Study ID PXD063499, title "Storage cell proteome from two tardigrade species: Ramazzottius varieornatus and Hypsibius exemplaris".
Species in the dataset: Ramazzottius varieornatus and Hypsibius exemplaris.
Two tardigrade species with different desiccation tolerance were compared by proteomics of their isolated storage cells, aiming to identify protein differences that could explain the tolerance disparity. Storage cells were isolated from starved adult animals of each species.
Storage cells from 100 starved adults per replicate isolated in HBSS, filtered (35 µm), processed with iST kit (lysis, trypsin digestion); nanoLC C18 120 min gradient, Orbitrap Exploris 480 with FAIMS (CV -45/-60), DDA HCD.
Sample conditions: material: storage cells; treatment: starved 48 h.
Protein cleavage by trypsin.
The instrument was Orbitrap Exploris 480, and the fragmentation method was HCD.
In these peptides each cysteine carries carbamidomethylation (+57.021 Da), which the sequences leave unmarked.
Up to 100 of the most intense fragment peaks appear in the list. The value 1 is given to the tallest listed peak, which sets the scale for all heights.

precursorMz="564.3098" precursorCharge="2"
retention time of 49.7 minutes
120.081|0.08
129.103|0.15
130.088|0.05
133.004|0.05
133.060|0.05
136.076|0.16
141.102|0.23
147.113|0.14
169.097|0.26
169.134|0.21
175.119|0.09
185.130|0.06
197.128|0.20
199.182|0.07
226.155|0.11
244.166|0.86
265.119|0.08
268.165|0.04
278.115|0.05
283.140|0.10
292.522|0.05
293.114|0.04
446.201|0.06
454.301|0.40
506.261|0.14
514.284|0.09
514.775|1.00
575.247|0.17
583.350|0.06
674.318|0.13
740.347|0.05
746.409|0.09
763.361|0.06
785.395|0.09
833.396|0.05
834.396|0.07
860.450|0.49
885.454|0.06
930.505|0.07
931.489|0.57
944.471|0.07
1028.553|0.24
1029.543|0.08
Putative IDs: {"VPANYQ(deam)PLPK": "98%"}
Precursor error: +2.5 ppm | Bonds covered: 8 of 9 | Protein: Uncharacterized protein (RvY_15624-1, A0A1D1VWR4) | Protein positions: 209-218
Marked peaks: 147.113 y1; 244.166 y2; 454.301 y4; 583.350 y5; 746.409 y6; 860.450 y7; 931.489 y8; 514.775 y9++; 197.128 b2; 268.165 b3; 674.318 b6; 129.103 y1-H2O; 130.088 y1-NH3; 226.155 y2-H2O; 506.261 y9-NH3++; 169.134 a2; 141.102 internal PA-CO; 169.097 internal PA; 265.119 internal YQ(deam)-CO; 278.115 internal NY; 283.140 internal PAN; 293.114 internal YQ(deam); 446.201 internal PANY; 575.247 internal PANYQ(deam); 136.076 imm(Y)